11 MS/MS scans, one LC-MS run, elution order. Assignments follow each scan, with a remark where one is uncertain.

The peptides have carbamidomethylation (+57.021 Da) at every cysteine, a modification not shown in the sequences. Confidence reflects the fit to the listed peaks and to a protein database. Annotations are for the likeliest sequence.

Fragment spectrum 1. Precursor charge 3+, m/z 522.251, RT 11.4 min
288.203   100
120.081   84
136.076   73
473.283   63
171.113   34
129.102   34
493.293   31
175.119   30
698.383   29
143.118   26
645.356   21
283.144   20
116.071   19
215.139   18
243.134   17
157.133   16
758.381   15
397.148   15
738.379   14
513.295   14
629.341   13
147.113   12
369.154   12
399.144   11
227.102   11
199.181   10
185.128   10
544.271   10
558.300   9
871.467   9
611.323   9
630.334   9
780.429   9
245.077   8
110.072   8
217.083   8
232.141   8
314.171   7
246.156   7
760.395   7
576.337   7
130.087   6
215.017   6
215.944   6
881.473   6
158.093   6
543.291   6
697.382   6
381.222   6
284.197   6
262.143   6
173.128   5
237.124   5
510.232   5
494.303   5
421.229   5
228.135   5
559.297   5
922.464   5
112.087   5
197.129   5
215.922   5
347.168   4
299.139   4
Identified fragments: 120.081 -> Imm-F, 129.102 -> y1-H2O, 130.087 -> y1-NH3, 136.076 -> Imm-Y, 147.113 -> y1, 283.144 -> a2, 576.337 -> y5, 780.429 -> y7, 881.473 -> y8
Interpretation: FYDEQTGFSDKVK as its M+1 isotope
Posterior probability: 0.80
Competing matches: none of these - 0.20

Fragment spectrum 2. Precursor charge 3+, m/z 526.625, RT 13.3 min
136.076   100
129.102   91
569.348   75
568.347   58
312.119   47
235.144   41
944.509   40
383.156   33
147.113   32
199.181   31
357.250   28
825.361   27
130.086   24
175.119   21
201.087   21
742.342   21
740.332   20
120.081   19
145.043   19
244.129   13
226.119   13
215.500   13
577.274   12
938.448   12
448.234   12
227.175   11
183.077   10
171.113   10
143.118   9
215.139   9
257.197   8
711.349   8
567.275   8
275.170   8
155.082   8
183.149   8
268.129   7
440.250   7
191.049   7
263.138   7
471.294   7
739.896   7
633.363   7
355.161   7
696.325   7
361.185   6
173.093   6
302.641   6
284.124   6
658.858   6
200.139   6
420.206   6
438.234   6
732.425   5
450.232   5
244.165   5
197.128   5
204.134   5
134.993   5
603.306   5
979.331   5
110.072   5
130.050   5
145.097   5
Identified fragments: 120.081 -> Imm-F, 129.102 -> y1-H2O, 130.086 -> y1-NH3, 136.076 -> Imm-Y, 147.113 -> y1, 235.144 -> a2, 263.138 -> b2, 357.250 -> y3, 440.250 -> internal KPDV, 633.363 -> y5, 732.425 -> y6, 739.896 -> y12++, 944.509 -> y8
Interpretation: VYDKKPDVFEPLK
Posterior probability: 0.99
Competing matches: none found
Theoretical neutral mass: 1576.8501 Da; Bond coverage: 7 of 12; Protein match: Carbonic anhydrase (LOC100834303, A0A0Q3GCH7); Protein positions: 93-105; Protein's organism: Brachypodium distachyon

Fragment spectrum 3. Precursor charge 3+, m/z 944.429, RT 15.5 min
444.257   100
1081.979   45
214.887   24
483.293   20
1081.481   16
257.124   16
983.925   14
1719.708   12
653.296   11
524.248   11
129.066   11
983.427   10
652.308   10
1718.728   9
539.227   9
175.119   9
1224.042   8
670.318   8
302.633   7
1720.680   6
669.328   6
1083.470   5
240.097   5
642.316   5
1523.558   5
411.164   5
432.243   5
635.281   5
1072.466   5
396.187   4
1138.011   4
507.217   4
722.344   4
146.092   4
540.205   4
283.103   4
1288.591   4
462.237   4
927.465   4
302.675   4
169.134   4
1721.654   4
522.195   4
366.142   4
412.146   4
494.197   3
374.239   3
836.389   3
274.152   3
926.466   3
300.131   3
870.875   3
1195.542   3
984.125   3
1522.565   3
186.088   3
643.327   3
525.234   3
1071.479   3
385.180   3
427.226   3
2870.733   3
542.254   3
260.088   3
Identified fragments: 129.066 -> b2, 175.119 -> y1, 186.088 -> internal QG, 240.097 -> b3-NH3, 257.124 -> b3, 385.180 -> b4, 427.226 -> y4-NH3, 444.257 -> y4, 539.227 -> b6-H2O, 540.205 -> b6-NH3, 542.254 -> y5-NH3, 642.316 -> a7, 652.308 -> b7-H2O, 653.296 -> b7-NH3, 670.318 -> b7, 722.344 -> y6, 836.389 -> y7, 983.427 -> y17++, 983.925 -> y17++ M+1, 1072.466 -> y19-H2O++, 1081.481 -> y19++, 1138.011 -> y20++, 1195.542 -> y21++, 1224.042 -> y22++, 1288.591 -> y11-H2O
Interpretation: GAQQGN[Deamidated]LPVPEGCTDRNAENYDPTAR
Posterior probability: 0.75
Competing matches: GAQQGNLPVPEGCTDRN[Deamidated]AENYDPTAR - 0.15; none of these - 0.10
Same sequence; the site is what is uncertain.
Protein match: Ribulose bisphosphate carboxylase/oxygenase activase, chloroplastic (LOC100836073, I1IJ15); Protein positions: 430-455; Protein's organism: Brachypodium distachyon

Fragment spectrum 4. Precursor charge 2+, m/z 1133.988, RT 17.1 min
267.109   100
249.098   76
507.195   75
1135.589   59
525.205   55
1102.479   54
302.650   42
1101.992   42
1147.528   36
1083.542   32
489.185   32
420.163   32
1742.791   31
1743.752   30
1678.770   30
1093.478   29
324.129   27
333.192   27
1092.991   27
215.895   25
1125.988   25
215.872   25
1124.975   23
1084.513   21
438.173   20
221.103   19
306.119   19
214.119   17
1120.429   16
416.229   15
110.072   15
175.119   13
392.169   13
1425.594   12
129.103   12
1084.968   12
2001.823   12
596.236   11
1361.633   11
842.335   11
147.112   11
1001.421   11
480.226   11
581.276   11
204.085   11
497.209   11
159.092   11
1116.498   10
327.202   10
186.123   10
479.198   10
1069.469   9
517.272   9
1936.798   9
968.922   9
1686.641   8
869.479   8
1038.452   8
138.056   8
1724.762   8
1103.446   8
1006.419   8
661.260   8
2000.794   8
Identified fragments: 110.072 -> Imm-H, 129.103 -> y1-H2O, 147.112 -> y1, 159.092 -> Imm-W, 249.098 -> b2-H2O, 267.109 -> b2, 306.119 -> b3-H2O, 324.129 -> b3, 333.192 -> y2, 416.229 -> y3-CH4SO, 420.163 -> b4-H2O, 438.173 -> b4, 480.226 -> y3, 497.209 -> a5, 507.195 -> b5-H2O, 517.272 -> y4-CH4SO, 525.205 -> b5, 581.276 -> y4, 596.236 -> internal PGYYD, 661.260 -> b7-H2O, 842.335 -> b8, 1069.469 -> y17++, 1083.542 -> y8-CH4SO, 1120.429 -> b10, 1124.975 -> p-H2O++, 1147.528 -> y8, 1361.633 -> y10-CH4SO, 1678.770 -> y13-CH4SO, 1724.762 -> y13-H2O
Interpretation: EHGNSPGYYDGRYW[Trp->Kynurenin]TM[Oxidation]WK
Posterior probability: 0.85
Competing matches: none of these - 0.15
Theoretical neutral mass: 2265.9538 Da; Bond coverage: 11 of 17; Protein match: Ribulose bisphosphate carboxylase small subunit, chloroplastic (LOC100845819, I1I3X4); Protein positions: 100-117; Protein's organism: Brachypodium distachyon

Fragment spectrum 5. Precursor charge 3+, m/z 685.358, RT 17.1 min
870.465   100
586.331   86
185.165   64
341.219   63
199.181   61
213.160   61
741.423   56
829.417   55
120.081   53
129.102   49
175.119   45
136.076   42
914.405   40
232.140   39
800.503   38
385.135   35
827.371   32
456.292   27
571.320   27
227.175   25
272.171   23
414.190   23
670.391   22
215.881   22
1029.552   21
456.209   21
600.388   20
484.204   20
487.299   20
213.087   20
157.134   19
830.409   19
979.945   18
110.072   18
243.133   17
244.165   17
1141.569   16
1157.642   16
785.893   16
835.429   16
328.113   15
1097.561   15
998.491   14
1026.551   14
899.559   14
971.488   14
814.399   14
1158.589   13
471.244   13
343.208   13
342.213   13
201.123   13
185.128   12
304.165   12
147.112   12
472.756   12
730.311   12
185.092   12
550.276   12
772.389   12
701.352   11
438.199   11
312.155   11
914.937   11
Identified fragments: 110.072 -> Imm-H, 136.076 -> Imm-Y, 175.119 -> y1, 199.181 -> a2, 227.175 -> b2, 998.491 -> y8, 1097.561 -> y9
Interpretation: LLEYGHMLVQEQD[Dehydrated]NVKR
Posterior probability: 0.20
Competing matches: LLEYGHMLVQE[Dehydrated]QDNVKR - 0.10; none of these - 0.70
Same sequence; the site is what is uncertain.

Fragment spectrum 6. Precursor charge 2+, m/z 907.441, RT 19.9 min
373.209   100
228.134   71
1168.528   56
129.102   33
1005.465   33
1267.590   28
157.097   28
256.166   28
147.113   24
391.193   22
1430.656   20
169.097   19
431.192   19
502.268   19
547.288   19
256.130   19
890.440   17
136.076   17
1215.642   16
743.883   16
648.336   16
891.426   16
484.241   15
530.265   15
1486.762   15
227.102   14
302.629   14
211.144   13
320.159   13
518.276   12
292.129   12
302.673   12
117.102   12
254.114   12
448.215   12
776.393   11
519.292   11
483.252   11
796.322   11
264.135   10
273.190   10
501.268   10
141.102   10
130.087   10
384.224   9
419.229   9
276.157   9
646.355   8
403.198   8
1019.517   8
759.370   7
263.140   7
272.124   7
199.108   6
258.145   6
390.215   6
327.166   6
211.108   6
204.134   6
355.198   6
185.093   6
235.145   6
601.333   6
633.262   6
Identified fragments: 129.102 -> a2, 130.087 -> y1-NH3, 136.076 -> Imm-Y, 147.113 -> y1, 157.097 -> b2, 199.108 -> internal PE-CO, 227.102 -> internal PE, 228.134 -> internal VQ, 235.145 -> internal YV-CO, 256.166 -> b3, 258.145 -> y2-H2O, 263.140 -> internal YV, 264.135 -> internal QY-CO, 276.157 -> y2, 292.129 -> internal QY, 355.198 -> y3-H2O, 373.209 -> y3, 384.224 -> b4, 483.252 -> y4-H2O, 484.241 -> y4-NH3, 501.268 -> y4, 519.292 -> a5, 530.265 -> b5-NH3, 547.288 -> b5, 646.355 -> b6, 648.336 -> y5, 759.370 -> y6-NH3, 776.393 -> y6, 890.440 -> y7, 1005.465 -> y8, 1168.528 -> y9, 1267.590 -> y10, 1430.656 -> y11
Interpretation: GVVQYVYN[Deamidated]NQFQPEK
Posterior probability: 0.55
Competing matches: GVVQYVYNN[Deamidated]QFQPEK - 0.40
Same sequence; the site is what is uncertain.
Protein match: thioredoxin-dependent peroxiredoxin (LOC100838766, A0A0Q3H912); Protein positions: 374-388; Protein's organism: Brachypodium distachyon

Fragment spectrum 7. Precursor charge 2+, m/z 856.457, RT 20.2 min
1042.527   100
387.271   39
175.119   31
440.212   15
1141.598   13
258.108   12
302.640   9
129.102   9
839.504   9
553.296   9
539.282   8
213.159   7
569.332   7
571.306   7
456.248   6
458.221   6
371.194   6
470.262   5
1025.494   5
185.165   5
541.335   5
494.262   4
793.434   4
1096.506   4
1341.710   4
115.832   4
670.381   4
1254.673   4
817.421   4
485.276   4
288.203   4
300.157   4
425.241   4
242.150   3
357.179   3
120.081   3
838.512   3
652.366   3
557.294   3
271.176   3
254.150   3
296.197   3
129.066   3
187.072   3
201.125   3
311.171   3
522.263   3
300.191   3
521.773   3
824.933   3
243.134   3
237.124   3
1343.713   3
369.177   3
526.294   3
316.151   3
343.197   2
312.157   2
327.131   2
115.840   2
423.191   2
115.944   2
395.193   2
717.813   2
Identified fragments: 129.066 -> b2, 175.119 -> y1, 185.165 -> internal LV-CO, 187.072 -> internal GE, 201.125 -> internal LS, 213.159 -> internal LV, 243.134 -> internal EL, 258.108 -> b3, 300.157 -> internal GEL, 300.191 -> internal SLV, 343.197 -> a4, 371.194 -> b4, 440.212 -> b5-H2O, 458.221 -> b5, 521.773 -> y10++, 553.296 -> b6-H2O, 557.294 -> y5-NH3, 571.306 -> b6, 652.366 -> b7-H2O, 670.381 -> b7, 817.421 -> y8, 1025.494 -> y10-NH3, 1042.527 -> y10, 1141.598 -> y11, 1254.673 -> y12, 1341.710 -> y13
Interpretation: AGELSLVPQGQ[Deamidated]GQSLAR
Posterior probability: 0.50
Competing matches: AGELSLVPQGQGQ[Deamidated]SLAR - 0.40
Same sequence; the site is what is uncertain.
Protein match: Ferritin (LOC100837024, I1IV67); Protein positions: 62-78; Protein's organism: Brachypodium distachyon

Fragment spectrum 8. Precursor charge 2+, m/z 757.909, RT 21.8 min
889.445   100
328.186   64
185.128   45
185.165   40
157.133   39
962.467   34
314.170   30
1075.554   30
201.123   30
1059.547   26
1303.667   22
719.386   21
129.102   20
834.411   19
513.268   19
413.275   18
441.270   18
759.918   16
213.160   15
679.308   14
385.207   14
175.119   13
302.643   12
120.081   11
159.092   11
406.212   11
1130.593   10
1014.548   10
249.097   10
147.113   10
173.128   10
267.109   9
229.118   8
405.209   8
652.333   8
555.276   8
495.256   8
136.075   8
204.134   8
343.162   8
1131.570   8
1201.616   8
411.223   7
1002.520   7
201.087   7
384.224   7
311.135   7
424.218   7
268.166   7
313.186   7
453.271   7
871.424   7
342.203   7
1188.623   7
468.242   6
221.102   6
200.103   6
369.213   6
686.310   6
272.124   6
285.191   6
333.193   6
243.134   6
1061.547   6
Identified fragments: 129.102 -> y1-H2O, 147.113 -> y1, 157.133 -> a2, 185.128 -> b2, 200.103 -> internal AAG, 204.134 -> y2, 268.166 -> internal GLP, 272.124 -> internal EAA, 313.186 -> internal AAGL, 314.170 -> b3, 385.207 -> b4, 406.212 -> y4, 495.256 -> b6-H2O, 513.268 -> b6, 555.276 -> internal PLGSEA, 679.308 -> y7, 889.445 -> y9, 1002.520 -> y10, 1059.547 -> y11, 1130.593 -> y12, 1201.616 -> y13
Interpretation: ALEAAGLPLGSEAMGK
Posterior probability: 0.90
Competing matches: none found
Theoretical neutral mass: 1513.7810 Da; Bond coverage: 10 of 15; Protein match: 3-oxoacyl-[acyl-carrier-protein] synthase (LOC100838454, I1H029); Protein positions: 130-145; Protein's organism: Brachypodium distachyon

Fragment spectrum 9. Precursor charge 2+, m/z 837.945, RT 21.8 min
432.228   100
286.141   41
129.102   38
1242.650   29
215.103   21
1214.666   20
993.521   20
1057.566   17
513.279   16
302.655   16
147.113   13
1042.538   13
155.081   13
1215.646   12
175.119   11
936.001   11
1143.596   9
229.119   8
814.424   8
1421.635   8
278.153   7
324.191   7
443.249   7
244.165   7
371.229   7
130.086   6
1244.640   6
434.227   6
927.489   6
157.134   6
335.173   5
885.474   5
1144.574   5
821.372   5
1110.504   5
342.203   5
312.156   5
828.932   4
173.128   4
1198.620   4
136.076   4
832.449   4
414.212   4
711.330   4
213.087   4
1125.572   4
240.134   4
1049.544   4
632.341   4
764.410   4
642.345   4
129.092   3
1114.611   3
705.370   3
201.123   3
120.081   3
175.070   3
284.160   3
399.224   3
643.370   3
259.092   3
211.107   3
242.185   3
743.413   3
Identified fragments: 129.102 -> y1-H2O, 130.086 -> y1-NH3, 147.113 -> y1, 278.153 -> y2, 286.141 -> internal DIG, 335.173 -> y3, 432.228 -> y4, 513.279 -> b4, 632.341 -> y6, 814.424 -> b7, 828.932 -> p-NH3++, 1042.538 -> b9, 1125.572 -> b10-H2O, 1143.596 -> b10, 1144.574 -> y11-NH3, 1242.650 -> b11
Interpretation: RLQDIGMIDTVPGMK as its M+1 isotope
Posterior probability: 0.99
Competing matches: none found
Theoretical neutral mass: 1672.8640 Da; Bond coverage: 8 of 14; Protein match: Thiamine thiazole synthase, chloroplastic (LOC100841709, I1GTU4); Protein positions: 244-258; Protein's organism: Brachypodium distachyon

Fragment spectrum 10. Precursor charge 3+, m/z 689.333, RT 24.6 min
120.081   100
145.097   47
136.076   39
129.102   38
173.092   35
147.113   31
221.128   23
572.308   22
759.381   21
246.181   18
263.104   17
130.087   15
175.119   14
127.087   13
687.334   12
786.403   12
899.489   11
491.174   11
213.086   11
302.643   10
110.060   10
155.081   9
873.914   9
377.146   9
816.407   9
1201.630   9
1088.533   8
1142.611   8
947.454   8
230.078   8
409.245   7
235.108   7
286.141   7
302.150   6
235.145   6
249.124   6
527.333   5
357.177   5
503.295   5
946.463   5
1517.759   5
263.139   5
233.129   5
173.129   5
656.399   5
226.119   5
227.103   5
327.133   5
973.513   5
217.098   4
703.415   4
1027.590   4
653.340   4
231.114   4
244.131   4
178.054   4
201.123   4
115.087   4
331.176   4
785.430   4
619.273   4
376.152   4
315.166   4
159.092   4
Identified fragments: 120.081 -> Imm-F, 129.102 -> y1-H2O, 130.087 -> y1-NH3, 136.076 -> Imm-Y, 145.097 -> a2, 147.113 -> y1, 155.081 -> b2-H2O, 173.092 -> b2, 213.086 -> internal PD, 221.128 -> internal TF-CO, 230.078 -> internal DN, 231.114 -> internal TF-H2O, 235.108 -> internal FD-CO, 235.145 -> internal YV-CO, 244.131 -> internal DK, 246.181 -> y2, 249.124 -> internal TF, 263.104 -> internal FD, 263.139 -> internal YV, 302.150 -> b3-H2O, 327.133 -> internal YY, 376.152 -> internal PDY, 377.146 -> internal FDN, 409.245 -> y3, 491.174 -> internal PDYD, 572.308 -> y4, 619.273 -> internal PDYDK, 653.340 -> y10++, 687.334 -> y5, 759.381 -> y12++, 786.403 -> y6, 816.407 -> y13++, 873.914 -> y14++, 899.489 -> y7, 947.454 -> y15++, 1027.590 -> y8, 1142.611 -> y9, 1517.759 -> y12
Interpretation: ATFDNPDYDKLVN[Deamidated]YYVK
Posterior probability: 0.99
Competing matches: none found
Theoretical neutral mass: 2064.9680 Da; Bond coverage: 14 of 16; Protein match: Sedoheptulose-1,7-bisphosphatase, chloroplastic (LOC100828873, I1HTG2); Protein positions: 265-281; Protein's organism: Brachypodium distachyon

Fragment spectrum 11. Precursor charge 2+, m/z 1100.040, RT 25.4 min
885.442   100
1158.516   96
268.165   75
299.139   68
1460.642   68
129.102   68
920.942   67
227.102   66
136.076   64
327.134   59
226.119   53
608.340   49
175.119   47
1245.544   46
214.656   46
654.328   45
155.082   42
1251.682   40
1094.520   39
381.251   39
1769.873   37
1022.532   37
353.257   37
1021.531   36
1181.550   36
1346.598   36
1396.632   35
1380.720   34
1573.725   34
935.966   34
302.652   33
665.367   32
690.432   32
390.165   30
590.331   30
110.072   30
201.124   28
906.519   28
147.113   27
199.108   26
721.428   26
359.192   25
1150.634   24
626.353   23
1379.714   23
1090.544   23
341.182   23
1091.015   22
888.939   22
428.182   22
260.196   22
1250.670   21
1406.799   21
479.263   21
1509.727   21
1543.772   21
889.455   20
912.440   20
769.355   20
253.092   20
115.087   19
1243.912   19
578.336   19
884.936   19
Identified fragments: 129.102 -> y1-H2O, 136.076 -> Imm-Y, 147.113 -> y1, 201.124 -> b2, 260.196 -> y2, 268.165 -> internal PGL, 341.182 -> b4-H2O, 359.192 -> b4, 381.251 -> internal PGLI, 390.165 -> internal PYE, 590.331 -> y5-CH4SO, 608.340 -> b7-H2O, 626.353 -> b7, 654.328 -> y5, 721.428 -> b8-H2O, 769.355 -> y6, 888.939 -> y16-CH4SO++, 912.440 -> y16-NH3++, 920.942 -> y16++, 1094.520 -> y9-CH4SO, 1158.516 -> y9, 1181.550 -> y10-CH4SO, 1245.544 -> y10, 1346.598 -> y11, 1396.632 -> y12-CH4SO, 1460.642 -> y12, 1509.727 -> y13-CH4SO, 1573.725 -> y13
Interpretation: LSGTPGLINTSPYEDGW[Trp->Kynurenin]M[Oxidation]IK
Posterior probability: 0.90
Competing matches: none found
Theoretical neutral mass: 2198.0565 Da; Bond coverage: 11 of 19; Protein match: Glycine cleavage system H protein (LOC100824105, I1I5A3); Protein positions: 117-136; Protein's organism: Brachypodium distachyon

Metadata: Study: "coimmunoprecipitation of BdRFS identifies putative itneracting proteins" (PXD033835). Material from Brachypodium distachyon was analysed. The sample: material: leaf; health: healthy; extract: co-immunoprecipitation eluate, in-gel trypsin digest. Proteolysis: trypsin. Spectra were recorded on Q Exactive HF using HCD fragmentation.